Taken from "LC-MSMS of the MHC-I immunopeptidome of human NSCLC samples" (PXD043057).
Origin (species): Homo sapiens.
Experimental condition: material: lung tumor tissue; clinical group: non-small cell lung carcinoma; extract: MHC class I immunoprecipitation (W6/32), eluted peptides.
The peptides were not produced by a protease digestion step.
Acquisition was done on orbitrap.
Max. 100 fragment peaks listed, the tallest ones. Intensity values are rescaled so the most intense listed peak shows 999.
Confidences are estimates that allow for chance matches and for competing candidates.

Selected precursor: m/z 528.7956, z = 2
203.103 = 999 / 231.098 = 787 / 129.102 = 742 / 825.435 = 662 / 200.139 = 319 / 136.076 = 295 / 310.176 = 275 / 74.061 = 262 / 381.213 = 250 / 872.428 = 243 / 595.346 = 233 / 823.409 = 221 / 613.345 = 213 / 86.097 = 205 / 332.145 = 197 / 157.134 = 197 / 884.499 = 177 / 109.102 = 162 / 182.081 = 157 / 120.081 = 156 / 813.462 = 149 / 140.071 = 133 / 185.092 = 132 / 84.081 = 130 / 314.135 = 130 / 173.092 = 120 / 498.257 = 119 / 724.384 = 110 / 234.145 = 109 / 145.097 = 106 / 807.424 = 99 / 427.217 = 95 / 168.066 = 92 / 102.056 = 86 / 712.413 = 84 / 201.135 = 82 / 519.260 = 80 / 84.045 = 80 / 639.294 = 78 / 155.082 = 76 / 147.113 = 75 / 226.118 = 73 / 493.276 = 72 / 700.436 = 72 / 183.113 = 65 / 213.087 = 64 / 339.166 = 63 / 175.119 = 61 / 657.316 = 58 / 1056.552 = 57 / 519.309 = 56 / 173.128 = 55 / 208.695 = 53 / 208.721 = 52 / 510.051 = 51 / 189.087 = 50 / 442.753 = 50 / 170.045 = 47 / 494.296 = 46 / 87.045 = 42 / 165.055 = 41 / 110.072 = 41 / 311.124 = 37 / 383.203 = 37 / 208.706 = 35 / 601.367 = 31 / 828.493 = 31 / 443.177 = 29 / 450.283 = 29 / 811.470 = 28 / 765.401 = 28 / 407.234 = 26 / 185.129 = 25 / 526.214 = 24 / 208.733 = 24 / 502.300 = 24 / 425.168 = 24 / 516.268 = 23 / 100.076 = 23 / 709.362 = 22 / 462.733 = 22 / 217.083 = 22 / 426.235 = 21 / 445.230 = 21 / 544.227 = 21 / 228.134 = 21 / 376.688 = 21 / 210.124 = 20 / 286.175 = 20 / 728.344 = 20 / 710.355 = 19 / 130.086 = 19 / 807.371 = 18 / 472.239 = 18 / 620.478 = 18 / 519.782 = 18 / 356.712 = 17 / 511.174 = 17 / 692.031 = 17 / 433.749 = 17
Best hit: ATATVYFKR (confidence 0.99)
Elemental formula: C49H77N13O13
Calculated monoisotopic mass: 1055.5764 Da
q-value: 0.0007
Species: Homo sapiens
Precursor neutral mass: 1055.577 Da
What each peak is: 74.061 = T immonium, 84.081 = K-NH3 immonium, 120.081 = F immonium, 136.076 = Y immonium, 145.097 = a2, 155.082 = b2-H2O, 173.092 = b2, 175.119 = y1, 226.118 = b3-H2O, 356.712 = y5++, 407.234 = y6++, 426.235 = b5-H2O, 433.749 = y7-H2O++, 442.753 = y7++, 450.283 = y3, 493.276 = y8++, 613.345 = y4, 712.413 = y5, 813.462 = y6, 884.499 = y7
Further peaks fit a co-eluting peptide: QVQVVLNQK (2+, m/z 528.31): 147.113 = y1, 228.134 = b2, 502.300 = y4, 601.367 = y5, 700.436 = y6, 828.493 = y7